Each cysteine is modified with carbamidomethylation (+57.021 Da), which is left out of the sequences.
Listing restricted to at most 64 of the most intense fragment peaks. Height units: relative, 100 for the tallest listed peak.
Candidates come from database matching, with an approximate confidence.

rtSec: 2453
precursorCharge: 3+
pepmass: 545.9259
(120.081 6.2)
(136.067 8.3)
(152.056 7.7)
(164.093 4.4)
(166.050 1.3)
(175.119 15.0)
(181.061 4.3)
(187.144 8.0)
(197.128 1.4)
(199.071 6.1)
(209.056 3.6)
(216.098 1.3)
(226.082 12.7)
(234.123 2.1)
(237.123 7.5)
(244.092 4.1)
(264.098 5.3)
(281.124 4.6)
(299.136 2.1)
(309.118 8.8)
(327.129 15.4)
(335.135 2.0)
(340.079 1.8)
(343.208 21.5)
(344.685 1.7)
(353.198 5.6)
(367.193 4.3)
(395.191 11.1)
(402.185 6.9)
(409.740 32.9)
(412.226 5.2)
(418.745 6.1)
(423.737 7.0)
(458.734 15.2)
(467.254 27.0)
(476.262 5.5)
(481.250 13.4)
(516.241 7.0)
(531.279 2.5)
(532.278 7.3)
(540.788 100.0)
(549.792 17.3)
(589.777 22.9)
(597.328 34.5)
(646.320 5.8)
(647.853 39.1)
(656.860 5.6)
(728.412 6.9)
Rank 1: ENTLFDIHRS[Phospho]PAR (confidence 0.99)
Error: -0.5 ppm; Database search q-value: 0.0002; Protein's organism: Homo sapiens; Observed mass: 1634.756 Da
Labelled peaks: 540.788 is y9-H3PO4^2+ | 647.853 is y11-H3PO4^2+ | 597.328 is y10-H3PO4^2+ | 409.740 is y7-H3PO4^2+ | 467.254 is y8-H3PO4^2+ | 589.777 is y9^2+ | 343.208 is y3 | 327.129 is b3-H2O | 175.119 is y1 | 226.082 is b2-H2O | 516.241 is y8^2+ | 402.185 is y6^2+ | 120.081 is Imm-F | 646.320 is y10^2+ | 353.198 is y6-H3PO4^2+ | 412.226 is y4-H3PO4 | 244.092 is b2 | 216.098 is a2

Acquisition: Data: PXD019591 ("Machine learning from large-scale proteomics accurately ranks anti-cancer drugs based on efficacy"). The sample comes from Homo sapiens. Conditions of this sample: material: cancer cell line. The proteins were cleaved with trypsin. Instrument for these spectra: Q Exactive Plus.